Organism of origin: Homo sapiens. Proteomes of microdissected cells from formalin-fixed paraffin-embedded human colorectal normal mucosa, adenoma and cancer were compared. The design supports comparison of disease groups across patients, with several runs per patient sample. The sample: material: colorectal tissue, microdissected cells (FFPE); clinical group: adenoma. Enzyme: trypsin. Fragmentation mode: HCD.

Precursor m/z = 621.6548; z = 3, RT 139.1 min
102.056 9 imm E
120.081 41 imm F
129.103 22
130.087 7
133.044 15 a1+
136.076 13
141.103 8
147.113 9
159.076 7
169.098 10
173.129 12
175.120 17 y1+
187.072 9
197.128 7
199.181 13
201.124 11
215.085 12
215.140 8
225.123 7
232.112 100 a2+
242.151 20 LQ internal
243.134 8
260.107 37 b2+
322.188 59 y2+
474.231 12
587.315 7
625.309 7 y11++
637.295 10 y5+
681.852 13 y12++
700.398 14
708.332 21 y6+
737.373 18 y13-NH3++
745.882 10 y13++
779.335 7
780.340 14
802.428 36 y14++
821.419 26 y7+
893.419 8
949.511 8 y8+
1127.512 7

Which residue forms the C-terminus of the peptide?
It is arginine (R).

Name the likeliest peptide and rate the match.
C[Carbamidomethyl]VLQIDNAKLAAEDFR
Confidence: 99%

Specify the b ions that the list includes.
b2.

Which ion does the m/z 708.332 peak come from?
Ion y6+ is the peak at m/z 708.332: the last 6 residues (AAEDFR), charge 1+.

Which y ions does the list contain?
y1, y2, y5, y6, y7, y8, y11, y12, y13 and y14.